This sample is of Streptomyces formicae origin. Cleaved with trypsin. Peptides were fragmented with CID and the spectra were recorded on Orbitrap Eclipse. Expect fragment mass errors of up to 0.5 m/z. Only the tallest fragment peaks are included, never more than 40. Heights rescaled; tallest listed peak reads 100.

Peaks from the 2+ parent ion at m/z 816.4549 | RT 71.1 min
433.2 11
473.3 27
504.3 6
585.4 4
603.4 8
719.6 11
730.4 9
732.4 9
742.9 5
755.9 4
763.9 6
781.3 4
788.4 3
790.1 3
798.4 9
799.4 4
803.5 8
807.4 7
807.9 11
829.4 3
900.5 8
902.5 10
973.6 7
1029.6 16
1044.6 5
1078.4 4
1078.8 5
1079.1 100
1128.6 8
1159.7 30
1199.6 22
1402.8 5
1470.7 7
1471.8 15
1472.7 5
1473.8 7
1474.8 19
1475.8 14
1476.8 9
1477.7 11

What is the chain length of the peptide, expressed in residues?
It has 13 residues.

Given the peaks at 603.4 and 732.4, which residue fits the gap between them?
gap=129.0; residue=glutamate (E); residue mass=129.0

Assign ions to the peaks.
* 473.3 = y4
* 730.4 = y7
* 829.4 = y8
* 900.5 = y9
* 1029.6 = y10
* 1128.6 = y11
* 1199.6 = y12
* 433.2 = b1
* 504.3 = b2
* 603.4 = b3
* 732.4 = b4
* 803.5 = b5
* 902.5 = b6
* 973.6 = b7
* 1044.6 = b8
* 1159.7 = b9
* 585.4 = b3-18
* 807.4 = precursor-18(2+)

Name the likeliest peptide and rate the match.
(tmtpro)-QAVEAVAADLNAR
Certainty: confident
Competing matches: none found

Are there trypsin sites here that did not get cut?
None present.